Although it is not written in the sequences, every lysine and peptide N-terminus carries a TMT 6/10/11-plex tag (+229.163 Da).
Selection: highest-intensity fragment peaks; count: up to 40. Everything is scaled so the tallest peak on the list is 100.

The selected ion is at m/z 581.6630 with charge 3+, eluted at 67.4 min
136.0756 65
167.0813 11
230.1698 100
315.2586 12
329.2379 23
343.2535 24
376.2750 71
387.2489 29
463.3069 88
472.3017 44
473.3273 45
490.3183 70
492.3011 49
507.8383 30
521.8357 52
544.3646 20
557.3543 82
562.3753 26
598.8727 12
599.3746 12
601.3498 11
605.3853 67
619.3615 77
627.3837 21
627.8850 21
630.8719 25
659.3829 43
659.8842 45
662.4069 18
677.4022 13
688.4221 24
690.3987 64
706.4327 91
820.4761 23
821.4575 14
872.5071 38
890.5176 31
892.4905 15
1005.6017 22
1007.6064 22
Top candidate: VYLTPSYAENK
ID confidence: 0.99
Modified residues: only the fixed ones
Elemental formula: C75[13C]8H129N15[15N]2O23
Precursor error: +0.9 ppm
Share of listed intensity explained: 50%
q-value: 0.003
Observed mass: 1741.967 Da
Marked peaks: 376.28 y1, 490.32 y2, 619.36 y3, 690.40 y4, 329.24 b1, 492.30 b2, 605.39 b3, 706.43 b4, 890.52 b6, 601.35 y3-H2O, 688.42 b4-H2O, 872.51 b6-H2O, 136.08 immonium Y, 230.17 intact tag

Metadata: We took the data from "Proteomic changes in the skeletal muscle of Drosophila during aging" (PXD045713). Material from Drosophila melanogaster was analysed. Conditions of this sample: run type: fraction series; strain: w1118; material: thorax (skeletal muscle), male; mixed conditions: age 1 week and 8 weeks; fraction: 3. Digested with trypsin. Acquisition details: instrument Orbitrap Fusion, fragmentation HCD.